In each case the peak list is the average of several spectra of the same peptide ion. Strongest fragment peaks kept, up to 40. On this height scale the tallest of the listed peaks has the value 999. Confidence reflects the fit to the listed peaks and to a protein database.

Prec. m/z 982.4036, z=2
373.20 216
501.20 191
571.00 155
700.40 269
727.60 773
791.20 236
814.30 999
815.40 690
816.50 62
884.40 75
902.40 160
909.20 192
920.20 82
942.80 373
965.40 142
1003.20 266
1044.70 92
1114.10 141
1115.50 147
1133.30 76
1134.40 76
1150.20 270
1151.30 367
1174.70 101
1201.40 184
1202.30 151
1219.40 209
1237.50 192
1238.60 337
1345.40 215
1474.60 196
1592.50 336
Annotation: 373.20 -> y3+, 501.20 -> y4+, 814.30 -> y7+, 1345.40 -> y12+, 1474.60 -> y13+, 791.20 -> b8+, 920.20 -> b9+, 1150.20 -> b11+, 1237.50 -> b12+, 1003.20 -> b10-H2O+, 1133.30 -> b11-NH3+, 1219.40 -> b12-H2O+
Best match: ESDSAEGDETESPEQPTR - high

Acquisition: Sample organism: Rattus norvegicus. Method used for fragmentation: CID. Expect fragment mass errors of up to 0.5 m/z.